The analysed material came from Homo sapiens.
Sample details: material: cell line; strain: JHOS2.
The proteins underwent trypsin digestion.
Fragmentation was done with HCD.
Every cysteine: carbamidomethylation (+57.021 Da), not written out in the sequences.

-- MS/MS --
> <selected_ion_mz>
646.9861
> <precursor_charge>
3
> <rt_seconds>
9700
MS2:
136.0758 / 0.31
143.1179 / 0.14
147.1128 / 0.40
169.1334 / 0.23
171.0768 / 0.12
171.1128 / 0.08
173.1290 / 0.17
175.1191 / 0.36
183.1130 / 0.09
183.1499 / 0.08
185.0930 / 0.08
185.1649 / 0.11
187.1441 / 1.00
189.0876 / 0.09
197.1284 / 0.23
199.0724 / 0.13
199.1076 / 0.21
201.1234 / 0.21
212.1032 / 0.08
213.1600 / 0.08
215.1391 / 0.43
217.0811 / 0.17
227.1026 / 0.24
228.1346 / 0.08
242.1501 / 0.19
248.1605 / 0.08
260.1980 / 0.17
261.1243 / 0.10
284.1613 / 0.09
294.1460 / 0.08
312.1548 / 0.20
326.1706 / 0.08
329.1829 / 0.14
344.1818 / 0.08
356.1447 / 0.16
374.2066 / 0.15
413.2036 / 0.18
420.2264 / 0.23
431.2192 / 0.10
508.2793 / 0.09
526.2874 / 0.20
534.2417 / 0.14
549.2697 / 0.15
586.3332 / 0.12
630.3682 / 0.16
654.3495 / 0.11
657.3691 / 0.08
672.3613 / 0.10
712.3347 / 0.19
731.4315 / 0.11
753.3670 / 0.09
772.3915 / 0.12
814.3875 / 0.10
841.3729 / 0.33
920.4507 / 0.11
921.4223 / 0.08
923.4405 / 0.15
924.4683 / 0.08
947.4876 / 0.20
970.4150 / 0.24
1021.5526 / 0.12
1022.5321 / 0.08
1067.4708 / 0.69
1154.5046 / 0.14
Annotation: y1 (147.1128), y2 (260.1980), y3 (420.2264), y4 (549.2697), y5 (712.3347), y6 (841.3729), y7 (970.4150), y8 (1067.4708), y8^2+ (534.2417), y9 (1154.5046), b2 (215.1391), b3 (344.1818), b4 (431.2192), b6 (672.3613), b2-H2O (197.1284), b3-H2O (326.1706), b4-H2O (413.2036), b5-H2O (526.2874), b6-H2O (654.3495), a2 (187.1441), int(SI-CO) (173.1290), int(SI-H2O) (183.1130), int(SP) (185.0930), int(ES-CO) (189.0876), int(ES-H2O) (199.0724), int(PE-CO) (199.1076), int(SI) (201.1234), int(ES) (217.0811), int(PE) (227.1026), int(IQ) (242.1501), int(SIQ) (329.1829), int(PEE) (356.1447), imm Y (136.0758)
Rank 1: TIESIQLSPEEYECLK (confidence 0.99)
Modified residues: only the fixed ones
Elemental formula: C84H135N19O31S
Explained intensity: 66%
Bond coverage: 13 of 15
Protein: Mitochondrial ribonuclease P catalytic subunit (PRORP, O15091)
Position in protein: 354-369
Species: Homo sapiens
Measured neutral mass: 1937.936 Da
Order not fixed by the main ion series: T1-I2, I5-Q6